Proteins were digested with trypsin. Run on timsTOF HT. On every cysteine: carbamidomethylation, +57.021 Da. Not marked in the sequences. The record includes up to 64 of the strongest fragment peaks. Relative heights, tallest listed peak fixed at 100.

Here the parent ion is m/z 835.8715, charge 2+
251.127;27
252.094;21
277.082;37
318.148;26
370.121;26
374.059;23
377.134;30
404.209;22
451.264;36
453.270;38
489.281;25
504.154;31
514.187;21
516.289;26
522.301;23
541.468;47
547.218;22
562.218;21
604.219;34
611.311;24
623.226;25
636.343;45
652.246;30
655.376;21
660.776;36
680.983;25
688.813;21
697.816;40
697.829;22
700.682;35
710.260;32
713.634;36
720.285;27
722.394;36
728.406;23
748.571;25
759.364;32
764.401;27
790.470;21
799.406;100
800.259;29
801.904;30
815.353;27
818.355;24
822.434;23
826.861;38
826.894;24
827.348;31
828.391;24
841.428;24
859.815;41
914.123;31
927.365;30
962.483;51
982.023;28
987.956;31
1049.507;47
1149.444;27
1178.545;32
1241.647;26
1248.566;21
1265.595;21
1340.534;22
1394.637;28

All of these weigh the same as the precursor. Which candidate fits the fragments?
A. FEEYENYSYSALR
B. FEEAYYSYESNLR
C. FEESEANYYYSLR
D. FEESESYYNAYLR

D; FEESESYYNAYLR. Ion types: b and y; matched: 3 for A, 4 for B, 5 for C and 11 for D.

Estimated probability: 99%
Assigned peaks: y3 451.264, y4 522.301, b5-H2O 604.219, y5 636.343, y11-H2O++ 688.813, y11++ 697.816, y6 799.406, parent-H2O++ 826.861, parent-NH3++ 827.348, y7 962.483, y8 1049.507, b9 1149.444, y9 1178.545, y10-NH3 1248.566, y10 1265.595, y11 1394.637